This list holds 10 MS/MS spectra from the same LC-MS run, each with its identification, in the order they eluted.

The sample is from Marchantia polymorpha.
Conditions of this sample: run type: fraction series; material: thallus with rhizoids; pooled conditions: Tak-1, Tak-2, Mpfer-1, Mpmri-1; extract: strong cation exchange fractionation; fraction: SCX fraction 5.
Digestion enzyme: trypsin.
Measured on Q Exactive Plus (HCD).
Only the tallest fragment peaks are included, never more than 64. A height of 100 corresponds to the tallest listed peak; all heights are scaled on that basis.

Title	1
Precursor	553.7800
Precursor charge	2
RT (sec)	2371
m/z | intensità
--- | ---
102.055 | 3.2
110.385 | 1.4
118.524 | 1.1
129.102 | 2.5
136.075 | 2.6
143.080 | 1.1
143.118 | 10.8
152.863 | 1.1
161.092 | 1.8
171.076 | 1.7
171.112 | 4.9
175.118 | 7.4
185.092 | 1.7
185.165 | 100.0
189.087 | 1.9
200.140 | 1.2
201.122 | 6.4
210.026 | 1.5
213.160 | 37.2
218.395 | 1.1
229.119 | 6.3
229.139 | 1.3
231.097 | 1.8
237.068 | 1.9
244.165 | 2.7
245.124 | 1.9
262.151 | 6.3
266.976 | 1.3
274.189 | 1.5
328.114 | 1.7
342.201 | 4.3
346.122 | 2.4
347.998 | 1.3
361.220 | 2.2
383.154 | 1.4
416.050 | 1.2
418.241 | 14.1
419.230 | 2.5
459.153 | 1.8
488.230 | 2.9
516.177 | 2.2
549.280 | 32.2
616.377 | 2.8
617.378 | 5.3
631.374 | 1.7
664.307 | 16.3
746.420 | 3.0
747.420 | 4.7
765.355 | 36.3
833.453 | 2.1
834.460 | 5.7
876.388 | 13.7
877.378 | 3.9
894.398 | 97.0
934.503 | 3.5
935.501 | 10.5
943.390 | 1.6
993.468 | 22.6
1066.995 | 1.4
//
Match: IVETDMGVSR
Conf.: very high, 99%
Fragment ions:
m/z 175.118: y(1) +R
m/z 262.151: y(2) +S
m/z 361.220: y(3) +V
m/z 418.241: y(4) +G
m/z 549.280: y(5) +M
m/z 664.307: y(6) +D
m/z 765.355: y(7) +T
m/z 894.398: y(8) +E
m/z 993.468: y(9) +V
m/z 213.160: b(2) +IV
m/z 342.201: b(3) +E
m/z 245.124: y(2)-NH3
m/z 876.388: y(8)-H2O
m/z 877.378: y(8)-NH3
m/z 488.230: y(9)-H2O²⁺
m/z 185.165: a(2)
m/z 201.122: int(VE-CO)
m/z 229.119: int(VE)
m/z 231.097: int(ET)
m/z 328.114: int(ETD-H2O)
m/z 346.122: int(ETD)
m/z 102.055: imm(E)

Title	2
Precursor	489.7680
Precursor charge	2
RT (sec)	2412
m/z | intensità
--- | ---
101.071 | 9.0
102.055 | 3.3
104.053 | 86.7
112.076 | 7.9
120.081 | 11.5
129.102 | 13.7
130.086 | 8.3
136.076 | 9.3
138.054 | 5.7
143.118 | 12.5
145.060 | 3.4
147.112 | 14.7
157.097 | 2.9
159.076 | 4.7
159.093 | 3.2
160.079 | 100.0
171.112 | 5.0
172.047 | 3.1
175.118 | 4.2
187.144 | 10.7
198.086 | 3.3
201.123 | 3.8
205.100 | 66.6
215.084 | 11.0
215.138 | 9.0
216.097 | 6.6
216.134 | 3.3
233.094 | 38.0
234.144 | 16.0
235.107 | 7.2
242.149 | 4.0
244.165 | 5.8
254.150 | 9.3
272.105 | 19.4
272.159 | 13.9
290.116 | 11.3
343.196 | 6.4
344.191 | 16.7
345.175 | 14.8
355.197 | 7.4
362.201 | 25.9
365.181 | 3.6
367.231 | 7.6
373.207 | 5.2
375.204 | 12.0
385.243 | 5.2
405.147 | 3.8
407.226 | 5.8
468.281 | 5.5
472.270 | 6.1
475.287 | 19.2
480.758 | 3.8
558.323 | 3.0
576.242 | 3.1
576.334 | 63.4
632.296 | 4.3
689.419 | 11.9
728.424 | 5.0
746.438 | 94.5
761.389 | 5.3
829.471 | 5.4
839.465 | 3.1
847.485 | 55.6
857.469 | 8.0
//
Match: MTGITIQSK
Conf.: very high, 99%
Fragment ions:
m/z 147.112: y(1) +K
m/z 234.144: y(2) +S
m/z 362.201: y(3) +Q
m/z 475.287: y(4) +I
m/z 576.334: y(5) +T
m/z 689.419: y(6) +I
m/z 746.438: y(7) +G
m/z 847.485: y(8) +T
m/z 233.094: b(2) +MT
m/z 290.116: b(3) +G
m/z 129.102: y(1)-H2O
m/z 130.086: y(1)-NH3
m/z 216.134: y(2)-H2O
m/z 344.191: y(3)-H2O
m/z 345.175: y(3)-NH3
m/z 558.323: y(5)-H2O
m/z 728.424: y(7)-H2O
m/z 829.471: y(8)-H2O
m/z 215.084: b(2)-H2O
m/z 272.105: b(3)-H2O
m/z 205.100: a(2)
m/z 480.758: p-H2O²⁺
m/z 143.118: int(GI-CO)
m/z 159.076: int(TG)
m/z 171.112: int(GI)
m/z 187.144: int(IT-CO)
m/z 198.086: int(QS-H2O)
m/z 215.138: int(IT)
m/z 216.097: int(QS)
m/z 242.149: int(IQ)
m/z 254.150: int(TGI-H2O)
m/z 272.159: int(TGI)
m/z 343.196: int(TIQ)
m/z 373.207: int(TGIT)
m/z 385.243: int(GITI)
m/z 101.071: imm(Q)
m/z 104.053: imm(M)

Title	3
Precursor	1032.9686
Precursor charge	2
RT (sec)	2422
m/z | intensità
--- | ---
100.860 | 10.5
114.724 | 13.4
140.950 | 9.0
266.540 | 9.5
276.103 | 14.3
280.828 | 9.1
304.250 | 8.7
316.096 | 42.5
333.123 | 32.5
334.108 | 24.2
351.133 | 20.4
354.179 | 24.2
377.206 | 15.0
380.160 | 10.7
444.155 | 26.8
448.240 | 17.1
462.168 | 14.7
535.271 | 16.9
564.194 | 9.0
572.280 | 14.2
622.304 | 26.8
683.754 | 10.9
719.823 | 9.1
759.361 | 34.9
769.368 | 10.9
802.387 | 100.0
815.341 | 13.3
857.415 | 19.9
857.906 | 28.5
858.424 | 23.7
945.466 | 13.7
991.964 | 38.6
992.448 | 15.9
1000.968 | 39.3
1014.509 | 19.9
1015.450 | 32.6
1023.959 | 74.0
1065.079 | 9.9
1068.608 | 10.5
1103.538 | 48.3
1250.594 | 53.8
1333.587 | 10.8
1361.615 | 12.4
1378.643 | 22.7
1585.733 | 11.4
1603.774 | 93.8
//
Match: EGM(ox)QPQQFASSVHSSATEK
Conf.: very high, 99%
Fragment ions:
m/z 377.206: y(3) +TEK
m/z 448.240: y(4) +A
m/z 535.271: y(5) +S
m/z 622.304: y(6) +S
m/z 759.361: y(7) +H
m/z 858.424: y(8) +V
m/z 945.466: y(9) +S
m/z 1103.538: y(11) +AS
m/z 1250.594: y(12) +F
m/z 1378.643: y(13) +Q
m/z 1603.774: y(15) +PQ
m/z 802.387: y(15)²⁺
m/z 334.108: b(3) +EGM(ox)
m/z 462.168: b(4) +Q
m/z 815.341: b(7) +PQQ
m/z 1361.615: y(13)-NH3
m/z 1585.733: y(15)-H2O
m/z 857.415: y(16)-H2O²⁺
m/z 857.906: y(16)-NH3²⁺
m/z 316.096: b(3)-H2O
m/z 444.155: b(4)-H2O
m/z 1015.450: b(9)-H2O
m/z 1000.968: p-CH4SO²⁺
m/z 1023.959: p-H2O²⁺
m/z 276.103: int(M(ox)Q)
m/z 333.123: int(GM(ox)Q)
m/z 354.179: int(QPQ)
m/z 572.280: int(PQQFA)

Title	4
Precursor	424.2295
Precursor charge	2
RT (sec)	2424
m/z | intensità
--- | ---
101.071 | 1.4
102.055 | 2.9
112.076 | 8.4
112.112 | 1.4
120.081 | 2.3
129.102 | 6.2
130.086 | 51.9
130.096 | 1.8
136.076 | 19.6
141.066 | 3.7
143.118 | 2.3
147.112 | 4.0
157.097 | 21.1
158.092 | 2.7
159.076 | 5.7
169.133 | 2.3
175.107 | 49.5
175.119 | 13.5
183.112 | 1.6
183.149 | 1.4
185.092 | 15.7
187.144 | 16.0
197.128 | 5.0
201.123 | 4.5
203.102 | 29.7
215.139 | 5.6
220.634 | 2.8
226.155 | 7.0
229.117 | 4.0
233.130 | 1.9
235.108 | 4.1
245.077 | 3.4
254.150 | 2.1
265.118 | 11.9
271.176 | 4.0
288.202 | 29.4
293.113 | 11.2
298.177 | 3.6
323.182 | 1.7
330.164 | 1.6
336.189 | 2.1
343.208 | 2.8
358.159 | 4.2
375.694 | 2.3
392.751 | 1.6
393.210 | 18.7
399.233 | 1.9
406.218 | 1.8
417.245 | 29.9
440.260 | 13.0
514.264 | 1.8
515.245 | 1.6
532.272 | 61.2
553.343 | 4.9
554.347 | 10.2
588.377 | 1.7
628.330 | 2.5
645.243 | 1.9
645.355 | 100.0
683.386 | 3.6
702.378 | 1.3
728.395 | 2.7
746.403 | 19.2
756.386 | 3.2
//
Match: TTLDELR
Conf.: very high, 99%
Fragment ions:
m/z 175.119: y(1) +R
m/z 288.202: y(2) +L
m/z 417.245: y(3) +E
m/z 532.272: y(4) +D
m/z 645.355: y(5) +L
m/z 323.182: y(5)²⁺
m/z 746.403: y(6) +T
m/z 203.102: b(2) +TT
m/z 158.092: y(1)-NH3
m/z 271.176: y(2)-NH3
m/z 399.233: y(3)-H2O
m/z 514.264: y(4)-H2O
m/z 515.245: y(4)-NH3
m/z 628.330: y(5)-NH3
m/z 728.395: y(6)-H2O
m/z 185.092: b(2)-H2O
m/z 298.177: b(3)-H2O
m/z 175.107: a(2)
m/z 187.144: int(TL-CO)
m/z 197.128: int(TL-H2O)
m/z 201.123: int(LD-CO)
m/z 215.139: int(TL)
m/z 229.117: int(LD)
m/z 245.077: int(DE)
m/z 330.164: int(TLD)
m/z 358.159: int(LDE)
m/z 102.055: imm(E)

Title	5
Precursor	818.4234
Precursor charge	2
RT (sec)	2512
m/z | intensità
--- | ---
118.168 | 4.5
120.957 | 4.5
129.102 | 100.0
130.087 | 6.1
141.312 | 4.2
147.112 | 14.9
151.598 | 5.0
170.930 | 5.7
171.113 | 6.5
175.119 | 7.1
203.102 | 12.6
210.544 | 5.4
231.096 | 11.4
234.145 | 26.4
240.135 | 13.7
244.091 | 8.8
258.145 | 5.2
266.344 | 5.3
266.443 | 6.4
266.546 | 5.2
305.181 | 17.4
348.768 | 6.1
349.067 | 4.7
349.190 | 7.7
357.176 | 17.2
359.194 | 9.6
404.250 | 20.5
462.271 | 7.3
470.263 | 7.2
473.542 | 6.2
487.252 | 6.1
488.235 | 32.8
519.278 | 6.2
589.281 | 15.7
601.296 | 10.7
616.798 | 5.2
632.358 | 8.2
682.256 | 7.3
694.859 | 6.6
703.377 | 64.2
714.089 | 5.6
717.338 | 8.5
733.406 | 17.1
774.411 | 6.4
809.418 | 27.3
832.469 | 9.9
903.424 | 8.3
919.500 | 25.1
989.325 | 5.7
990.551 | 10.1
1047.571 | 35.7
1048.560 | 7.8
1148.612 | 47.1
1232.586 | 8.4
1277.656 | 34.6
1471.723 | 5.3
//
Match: TEKETGASVTLDVASK
Conf.: very high, 99%
Fragment ions:
m/z 147.112: y(1) +K
m/z 234.145: y(2) +S
m/z 305.181: y(3) +A
m/z 404.250: y(4) +V
m/z 519.278: y(5) +D
m/z 632.358: y(6) +L
m/z 733.406: y(7) +T
m/z 832.469: y(8) +V
m/z 919.500: y(9) +S
m/z 990.551: y(10) +A
m/z 1047.571: y(11) +G
m/z 1148.612: y(12) +T
m/z 1277.656: y(13) +E
m/z 703.377: y(14)²⁺ +K
m/z 231.096: b(2) +TE
m/z 359.194: b(3) +K
m/z 488.235: b(4) +E
m/z 589.281: b(5) +T
m/z 717.338: b(7) +GA
m/z 903.424: b(9) +SV
m/z 1232.586: b(12) +TLD
m/z 616.798: b(12)²⁺
m/z 129.102: y(1)-H2O
m/z 130.087: y(1)-NH3
m/z 694.859: y(14)-NH3²⁺
m/z 1471.723: b(15)-H2O
m/z 203.102: a(2)
m/z 809.418: p-H2O²⁺
m/z 171.113: int(VA)
m/z 240.135: int(EK-H2O)
m/z 258.145: int(EK)

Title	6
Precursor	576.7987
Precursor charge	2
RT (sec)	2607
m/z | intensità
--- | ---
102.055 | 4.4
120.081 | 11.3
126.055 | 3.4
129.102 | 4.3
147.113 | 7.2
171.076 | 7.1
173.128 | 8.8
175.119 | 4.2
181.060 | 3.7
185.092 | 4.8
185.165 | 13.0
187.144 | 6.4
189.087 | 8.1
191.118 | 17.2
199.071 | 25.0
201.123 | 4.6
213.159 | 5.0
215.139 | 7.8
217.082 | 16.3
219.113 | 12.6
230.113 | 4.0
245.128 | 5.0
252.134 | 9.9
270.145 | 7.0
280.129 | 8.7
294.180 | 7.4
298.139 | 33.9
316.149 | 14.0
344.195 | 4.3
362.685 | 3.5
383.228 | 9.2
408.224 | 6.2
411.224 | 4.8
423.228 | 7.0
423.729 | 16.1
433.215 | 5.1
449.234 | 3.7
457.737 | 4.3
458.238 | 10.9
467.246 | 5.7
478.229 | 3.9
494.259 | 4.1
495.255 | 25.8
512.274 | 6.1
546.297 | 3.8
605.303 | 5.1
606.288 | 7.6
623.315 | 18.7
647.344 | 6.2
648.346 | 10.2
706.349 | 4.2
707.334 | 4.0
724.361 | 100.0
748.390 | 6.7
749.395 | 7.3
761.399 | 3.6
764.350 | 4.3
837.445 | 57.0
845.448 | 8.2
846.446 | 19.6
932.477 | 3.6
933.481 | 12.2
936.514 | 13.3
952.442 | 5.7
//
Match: ESVITQSNFK
Conf.: very high, 99%
Fragment ions:
m/z 147.113: y(1) +K
m/z 294.180: y(2) +F
m/z 408.224: y(3) +N
m/z 495.255: y(4) +S
m/z 623.315: y(5) +Q
m/z 724.361: y(6) +T
m/z 362.685: y(6)²⁺
m/z 837.445: y(7) +I
m/z 936.514: y(8) +V
m/z 512.274: y(9)²⁺ +S
m/z 217.082: b(2) +ES
m/z 316.149: b(3) +V
m/z 129.102: y(1)-H2O
m/z 478.229: y(4)-NH3
m/z 605.303: y(5)-H2O
m/z 606.288: y(5)-NH3
m/z 706.349: y(6)-H2O
m/z 707.334: y(6)-NH3
m/z 199.071: b(2)-H2O
m/z 298.139: b(3)-H2O
m/z 411.224: b(4)-H2O
m/z 102.055: a(1)
m/z 189.087: a(2)
m/z 185.165: int(VI-CO)
m/z 187.144: int(IT-CO)
m/z 213.159: int(VI)
m/z 215.139: int(IT)
m/z 230.113: int(TQ)
m/z 120.081: imm(F)

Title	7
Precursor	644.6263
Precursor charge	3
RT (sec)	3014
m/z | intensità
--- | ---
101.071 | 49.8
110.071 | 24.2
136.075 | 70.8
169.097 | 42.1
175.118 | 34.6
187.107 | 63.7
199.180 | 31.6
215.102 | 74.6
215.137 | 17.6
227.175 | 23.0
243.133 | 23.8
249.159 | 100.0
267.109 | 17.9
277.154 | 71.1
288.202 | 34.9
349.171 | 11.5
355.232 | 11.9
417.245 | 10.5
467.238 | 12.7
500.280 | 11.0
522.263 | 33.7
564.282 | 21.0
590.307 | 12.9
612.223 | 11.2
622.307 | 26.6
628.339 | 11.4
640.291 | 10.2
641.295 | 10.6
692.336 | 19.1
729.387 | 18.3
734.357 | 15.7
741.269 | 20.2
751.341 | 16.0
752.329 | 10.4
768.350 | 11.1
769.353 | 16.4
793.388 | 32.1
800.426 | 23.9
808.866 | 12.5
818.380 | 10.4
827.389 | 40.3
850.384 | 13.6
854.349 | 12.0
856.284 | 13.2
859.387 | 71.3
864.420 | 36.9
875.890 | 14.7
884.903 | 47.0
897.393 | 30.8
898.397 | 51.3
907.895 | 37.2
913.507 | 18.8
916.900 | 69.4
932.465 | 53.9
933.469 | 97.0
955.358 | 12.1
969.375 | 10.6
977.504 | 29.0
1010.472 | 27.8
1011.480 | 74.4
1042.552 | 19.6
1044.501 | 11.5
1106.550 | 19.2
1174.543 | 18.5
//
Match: VDTDEEHELATQM(ox)EIR
Conf.: very high, 99%
Fragment ions:
m/z 175.118: y(1) +R
m/z 288.202: y(2) +I
m/z 417.245: y(3) +E
m/z 564.282: y(4) +M(ox)
m/z 692.336: y(5) +Q
m/z 793.388: y(6) +T
m/z 864.420: y(7) +A
m/z 977.504: y(8) +L
m/z 1106.550: y(9) +E
m/z 622.307: y(10)²⁺ +H
m/z 751.341: y(12)²⁺ +EE
m/z 808.866: y(13)²⁺ +D
m/z 859.387: y(14)²⁺ +T
m/z 916.900: y(15)²⁺ +D
m/z 215.102: b(2) +VD
m/z 955.358: b(8)
m/z 500.280: y(4)-CH4SO
m/z 628.339: y(5)-CH4SO
m/z 729.387: y(6)-CH4SO
m/z 800.426: y(7)-CH4SO
m/z 913.507: y(8)-CH4SO
m/z 1042.552: y(9)-CH4SO
m/z 590.307: y(10)-CH4SO²⁺
m/z 827.389: y(14)-CH4SO²⁺
m/z 850.384: y(14)-H2O²⁺
m/z 884.903: y(15)-CH4SO²⁺
m/z 907.895: y(15)-H2O²⁺
m/z 187.107: a(2)
m/z 101.071: imm(Q)
m/z 110.071: imm(H)
Another precursor seems to contribute: LYIEQYQSDK/2 at m/z 643.82, with b(2) 277.154, y(3) 349.171, y(5) 640.291, y(6) 768.350, y(7) 897.393, y(8) 1010.472

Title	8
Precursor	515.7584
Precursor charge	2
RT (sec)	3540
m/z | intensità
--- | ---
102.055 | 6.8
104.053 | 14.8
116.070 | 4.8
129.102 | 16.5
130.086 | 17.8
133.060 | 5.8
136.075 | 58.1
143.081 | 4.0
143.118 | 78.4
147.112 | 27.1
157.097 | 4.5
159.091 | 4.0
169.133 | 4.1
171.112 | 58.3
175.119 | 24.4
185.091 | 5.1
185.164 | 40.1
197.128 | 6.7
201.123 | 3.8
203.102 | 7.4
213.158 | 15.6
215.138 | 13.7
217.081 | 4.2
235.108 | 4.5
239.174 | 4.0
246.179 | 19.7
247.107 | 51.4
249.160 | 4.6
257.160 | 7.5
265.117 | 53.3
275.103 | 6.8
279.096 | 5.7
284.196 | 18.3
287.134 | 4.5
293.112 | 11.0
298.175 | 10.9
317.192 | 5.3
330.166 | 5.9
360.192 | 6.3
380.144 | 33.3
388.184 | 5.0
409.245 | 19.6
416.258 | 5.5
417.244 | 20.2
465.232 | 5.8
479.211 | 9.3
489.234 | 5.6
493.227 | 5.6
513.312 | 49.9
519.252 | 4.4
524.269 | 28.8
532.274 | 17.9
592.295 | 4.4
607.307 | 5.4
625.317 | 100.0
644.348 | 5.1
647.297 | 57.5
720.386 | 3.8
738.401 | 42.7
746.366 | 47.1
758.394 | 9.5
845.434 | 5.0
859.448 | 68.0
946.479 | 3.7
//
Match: EYITDYVK
Conf.: very high, 99%
Fragment ions:
m/z 147.112: y(1) +K
m/z 246.179: y(2) +V
m/z 409.245: y(3) +Y
m/z 524.269: y(4) +D
m/z 625.317: y(5) +T
m/z 738.401: y(6) +I
m/z 293.112: b(2) +EY
m/z 129.102: y(1)-H2O
m/z 130.086: y(1)-NH3
m/z 607.307: y(5)-H2O
m/z 720.386: y(6)-H2O
m/z 275.103: b(2)-H2O
m/z 388.184: b(3)-H2O
m/z 489.234: b(4)-H2O
m/z 102.055: a(1)
m/z 265.117: a(2)
m/z 330.166: int(ITD)
m/z 380.144: int(TDY)
m/z 479.211: int(TDYV)
m/z 493.227: int(YITD)
m/z 136.075: imm(Y)

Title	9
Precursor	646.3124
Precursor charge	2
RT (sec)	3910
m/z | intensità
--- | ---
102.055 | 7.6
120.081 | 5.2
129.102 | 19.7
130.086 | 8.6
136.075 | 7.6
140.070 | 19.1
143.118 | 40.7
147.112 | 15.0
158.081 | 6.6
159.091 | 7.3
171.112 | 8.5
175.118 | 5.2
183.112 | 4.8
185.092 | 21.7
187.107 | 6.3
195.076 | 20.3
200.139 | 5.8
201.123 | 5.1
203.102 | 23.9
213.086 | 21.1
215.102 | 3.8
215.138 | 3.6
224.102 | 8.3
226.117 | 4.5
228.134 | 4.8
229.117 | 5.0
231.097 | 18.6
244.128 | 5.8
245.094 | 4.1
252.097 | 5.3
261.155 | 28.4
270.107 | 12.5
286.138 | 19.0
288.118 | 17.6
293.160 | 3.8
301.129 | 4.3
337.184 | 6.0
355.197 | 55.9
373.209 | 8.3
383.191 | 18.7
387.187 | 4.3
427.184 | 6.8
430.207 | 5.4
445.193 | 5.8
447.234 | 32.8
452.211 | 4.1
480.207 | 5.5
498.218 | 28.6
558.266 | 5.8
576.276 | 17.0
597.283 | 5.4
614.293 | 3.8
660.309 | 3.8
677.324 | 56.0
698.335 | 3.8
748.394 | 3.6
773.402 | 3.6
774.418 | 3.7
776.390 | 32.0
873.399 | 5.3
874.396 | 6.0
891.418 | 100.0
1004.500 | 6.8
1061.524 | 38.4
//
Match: ETGIDVTEWNK
Conf.: very high, 99%
Fragment ions:
m/z 147.112: y(1) +K
m/z 261.155: y(2) +N
m/z 447.234: y(3) +W
m/z 576.276: y(4) +E
m/z 677.324: y(5) +T
m/z 776.390: y(6) +V
m/z 891.418: y(7) +D
m/z 1004.500: y(8) +I
m/z 1061.524: y(9) +G
m/z 231.097: b(2) +ET
m/z 288.118: b(3) +G
m/z 129.102: y(1)-H2O
m/z 130.086: y(1)-NH3
m/z 244.128: y(2)-NH3
m/z 430.207: y(3)-NH3
m/z 558.266: y(4)-H2O
m/z 873.399: y(7)-H2O
m/z 874.396: y(7)-NH3
m/z 213.086: b(2)-H2O
m/z 270.107: b(3)-H2O
m/z 383.191: b(4)-H2O
m/z 498.218: b(5)-H2O
m/z 597.283: b(6)-H2O
m/z 698.335: b(7)-H2O
m/z 102.055: a(1)
m/z 203.102: a(2)
m/z 143.118: int(GI-CO)
m/z 171.112: int(GI)
m/z 183.112: int(VT-H2O)
m/z 187.107: int(DV-CO)
m/z 201.123: int(VT)
m/z 215.102: int(DV)
m/z 229.117: int(ID)
m/z 286.138: int(GID)
m/z 301.129: int(WN)
m/z 387.187: int(TGID)
m/z 445.193: int(DVTE)
m/z 159.091: imm(W)

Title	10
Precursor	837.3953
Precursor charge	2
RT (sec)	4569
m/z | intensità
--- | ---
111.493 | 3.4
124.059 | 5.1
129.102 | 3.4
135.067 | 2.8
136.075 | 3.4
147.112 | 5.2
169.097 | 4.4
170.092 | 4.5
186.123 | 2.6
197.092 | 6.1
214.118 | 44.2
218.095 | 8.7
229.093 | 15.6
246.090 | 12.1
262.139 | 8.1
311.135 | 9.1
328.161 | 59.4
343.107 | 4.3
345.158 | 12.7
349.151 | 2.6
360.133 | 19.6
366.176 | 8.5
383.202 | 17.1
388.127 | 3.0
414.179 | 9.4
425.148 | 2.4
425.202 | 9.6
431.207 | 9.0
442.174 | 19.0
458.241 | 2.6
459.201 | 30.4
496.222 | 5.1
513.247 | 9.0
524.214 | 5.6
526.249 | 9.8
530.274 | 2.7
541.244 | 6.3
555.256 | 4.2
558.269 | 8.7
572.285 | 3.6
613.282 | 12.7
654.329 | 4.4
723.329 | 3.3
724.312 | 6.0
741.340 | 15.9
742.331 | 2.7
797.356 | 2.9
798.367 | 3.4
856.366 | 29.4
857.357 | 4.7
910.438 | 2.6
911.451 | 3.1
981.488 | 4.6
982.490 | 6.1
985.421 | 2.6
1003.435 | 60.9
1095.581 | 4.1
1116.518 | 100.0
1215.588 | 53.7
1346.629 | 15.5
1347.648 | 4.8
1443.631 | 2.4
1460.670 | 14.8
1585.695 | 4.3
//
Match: VNNMVLFDQSTYDK
Conf.: very high, 99%
Fragment ions:
m/z 147.112: y(1) +K
m/z 262.139: y(2) +D
m/z 425.202: y(3) +Y
m/z 526.249: y(4) +T
m/z 613.282: y(5) +S
m/z 741.340: y(6) +Q
m/z 856.366: y(7) +D
m/z 1003.435: y(8) +F
m/z 1116.518: y(9) +L
m/z 1215.588: y(10) +V
m/z 1346.629: y(11) +M
m/z 1460.670: y(12) +N
m/z 214.118: b(2) +VN
m/z 328.161: b(3) +N
m/z 459.201: b(4) +M
m/z 558.269: b(5) +V
m/z 129.102: y(1)-H2O
m/z 723.329: y(6)-H2O
m/z 724.312: y(6)-NH3
m/z 985.421: y(8)-H2O
m/z 1443.631: y(12)-NH3
m/z 197.092: b(2)-NH3
m/z 311.135: b(3)-NH3
m/z 442.174: b(4)-NH3
m/z 541.244: b(5)-NH3
m/z 654.329: b(6)-NH3
m/z 186.123: a(2)
m/z 431.207: a(4)
m/z 530.274: a(5)
m/z 218.095: int(NM-CO)
m/z 229.093: int(NN)
m/z 246.090: int(NM)
m/z 345.158: int(NMV)
m/z 360.133: int(NNM)
m/z 458.241: int(NMVL)
m/z 136.075: imm(Y)